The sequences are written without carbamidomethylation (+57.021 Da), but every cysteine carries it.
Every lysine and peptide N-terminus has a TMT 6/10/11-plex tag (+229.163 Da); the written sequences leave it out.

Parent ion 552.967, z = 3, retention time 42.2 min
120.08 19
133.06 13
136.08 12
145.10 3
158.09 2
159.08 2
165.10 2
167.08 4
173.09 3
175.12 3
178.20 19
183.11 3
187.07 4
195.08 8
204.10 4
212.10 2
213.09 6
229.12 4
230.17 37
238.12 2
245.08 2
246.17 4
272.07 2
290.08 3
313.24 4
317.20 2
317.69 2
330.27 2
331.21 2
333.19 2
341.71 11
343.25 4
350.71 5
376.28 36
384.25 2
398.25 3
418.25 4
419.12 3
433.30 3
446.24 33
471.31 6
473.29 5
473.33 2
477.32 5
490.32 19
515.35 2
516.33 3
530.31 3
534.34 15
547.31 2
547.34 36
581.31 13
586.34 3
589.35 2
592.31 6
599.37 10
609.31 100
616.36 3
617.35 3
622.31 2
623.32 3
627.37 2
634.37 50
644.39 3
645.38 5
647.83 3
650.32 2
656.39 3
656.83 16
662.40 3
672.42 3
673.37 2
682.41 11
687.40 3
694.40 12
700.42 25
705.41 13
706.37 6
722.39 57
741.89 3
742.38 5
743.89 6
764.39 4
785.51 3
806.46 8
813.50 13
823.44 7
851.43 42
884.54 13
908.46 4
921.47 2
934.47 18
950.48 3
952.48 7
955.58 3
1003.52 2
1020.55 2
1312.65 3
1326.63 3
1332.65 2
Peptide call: SEYIETASGNK
Confidence in the match: 99%
Other candidates: -
Mods: only the fixed ones | Monoisotopic mass: 1655.8772 Da | Intensity explained: 59% | Bond coverage: 10 of 10 | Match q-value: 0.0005 | From protein: Dynactin subunit 5 (Dctn5, Q9QZB9) | Position in protein: 11-21 | Neutral mass: 1655.879 Da
Annotated peaks: immonium Y at 136.08 | int. TA-CO at 145.10 | int. AS at 159.08 | int. TA at 173.09 | cleaved tag at 230.17 | b1 at 317.20 | y4²⁺ at 317.69 | y1 at 376.28 | a2 at 418.25 | b2 at 446.24 | y2-NH3 at 473.29 | y2 at 490.32 | y3-NH3 at 530.31 | y3 at 547.34 | a3 at 581.31 | b3 at 609.31 | y4-H2O at 616.36 | y4-NH3 at 617.35 | y4 at 634.37 | y5-H2O at 687.40 | a4 at 694.40 | y5 at 705.41 | b4 at 722.39 | y6 at 806.46 | a5 at 823.44 | b5 at 851.43 | b6-H2O at 934.47 | b6 at 952.48

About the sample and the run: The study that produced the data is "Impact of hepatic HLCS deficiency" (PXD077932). Taxon: Mus musculus. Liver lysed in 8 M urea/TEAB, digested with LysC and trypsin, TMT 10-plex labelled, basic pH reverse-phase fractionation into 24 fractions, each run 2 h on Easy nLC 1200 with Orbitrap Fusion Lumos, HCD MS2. Sample details: run type: fraction series; material: liver; genotype: Hlcs floxed; time: 24 h fasted; tmt mix: eGFP-injected control and iCre-injected Hlcs liver knockout; fraction: 14. Cleaved with trypsin. The instrument was Orbitrap Fusion Lumos, and the fragmentation method was HCD.